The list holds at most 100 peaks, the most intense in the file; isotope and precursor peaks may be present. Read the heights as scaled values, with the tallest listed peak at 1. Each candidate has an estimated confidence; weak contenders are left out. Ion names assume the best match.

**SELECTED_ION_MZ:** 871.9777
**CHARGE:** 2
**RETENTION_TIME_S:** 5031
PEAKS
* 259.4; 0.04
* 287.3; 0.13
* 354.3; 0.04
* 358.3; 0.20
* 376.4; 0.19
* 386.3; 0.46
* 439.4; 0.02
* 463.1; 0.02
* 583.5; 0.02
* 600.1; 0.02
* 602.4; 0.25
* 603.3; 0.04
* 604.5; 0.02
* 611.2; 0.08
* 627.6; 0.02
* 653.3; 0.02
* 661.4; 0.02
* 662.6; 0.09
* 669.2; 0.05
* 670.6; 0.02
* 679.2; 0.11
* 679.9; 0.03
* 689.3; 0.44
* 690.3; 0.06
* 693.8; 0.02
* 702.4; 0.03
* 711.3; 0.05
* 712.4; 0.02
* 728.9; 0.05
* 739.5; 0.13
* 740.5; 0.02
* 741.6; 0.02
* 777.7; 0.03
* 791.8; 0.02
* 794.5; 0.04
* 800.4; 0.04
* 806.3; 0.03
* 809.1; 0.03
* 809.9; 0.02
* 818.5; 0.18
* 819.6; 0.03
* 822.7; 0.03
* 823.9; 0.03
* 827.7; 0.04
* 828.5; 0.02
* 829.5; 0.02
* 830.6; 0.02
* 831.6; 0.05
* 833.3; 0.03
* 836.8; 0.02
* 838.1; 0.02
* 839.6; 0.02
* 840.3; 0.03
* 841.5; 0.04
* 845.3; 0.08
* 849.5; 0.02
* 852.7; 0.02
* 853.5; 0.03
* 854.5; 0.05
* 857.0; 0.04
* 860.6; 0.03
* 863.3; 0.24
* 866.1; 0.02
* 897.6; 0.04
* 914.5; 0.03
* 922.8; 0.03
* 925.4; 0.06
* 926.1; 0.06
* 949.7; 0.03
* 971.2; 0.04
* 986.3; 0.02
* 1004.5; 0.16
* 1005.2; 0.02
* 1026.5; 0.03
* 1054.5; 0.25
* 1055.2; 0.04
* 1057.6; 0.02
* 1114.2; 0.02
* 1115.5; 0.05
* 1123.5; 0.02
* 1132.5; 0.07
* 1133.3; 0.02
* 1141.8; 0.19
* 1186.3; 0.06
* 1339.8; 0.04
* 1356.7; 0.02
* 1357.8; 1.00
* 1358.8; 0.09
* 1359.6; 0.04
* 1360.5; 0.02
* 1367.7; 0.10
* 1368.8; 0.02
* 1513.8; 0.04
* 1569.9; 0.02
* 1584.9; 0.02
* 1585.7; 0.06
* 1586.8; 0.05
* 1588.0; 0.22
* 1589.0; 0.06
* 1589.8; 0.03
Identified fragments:
m/z 376.4: y1
m/z 602.4: y3
m/z 689.3: y4
m/z 818.5: y5
m/z 1004.5: y6
m/z 1132.5: y7
m/z 1357.8: y9
m/z 679.2: y9^2
m/z 728.9: y10^2
m/z 287.3: b1
m/z 386.3: b2
m/z 611.2: b4
m/z 739.5: b5
m/z 925.4: b6
m/z 1054.5: b7
m/z 1141.8: b8
m/z 1367.7: b10
m/z 800.4: y5-H2O
m/z 1115.5: y7-NH3
m/z 259.4: a1
m/z 358.3: a2 or y1-H2O
m/z 863.3: p-H2O^2
m/z 603.3: y3 iso1
m/z 690.3: y4 iso1
m/z 740.5: b5 iso1
m/z 819.6: y5 iso1
m/z 1358.8: y9 iso1
m/z 1368.8: b10 iso1
Best candidate: [+229.1629]-GVPQQWESPEK[+229.1629]
Confidence: secure, 99%
Lower-ranked matches: nothing close
Modifications: a TMT 6/10/11-plex tag on the N-terminus and a TMT 6/10/11-plex tag on K11; Elemental formula: C73[13C]8H125N17[15N]2O23; Explained intensity: 66%; Backbone bonds with an ion: 8 of 10; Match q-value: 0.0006; Protein's organism: Paratrimastix pyriformis

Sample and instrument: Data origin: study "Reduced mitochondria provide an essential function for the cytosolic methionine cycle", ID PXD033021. The analysed material came from Paratrimastix pyriformis. Conditions of this sample: material: cells; tmt channels: differential centrifugation subcellular fractions (LOPIT). Proteins were digested with trypsin. Instrument: Orbitrap Fusion (fragmentation by CID). Low-resolution MS/MS; allow 0.5 m/z on fragment masses.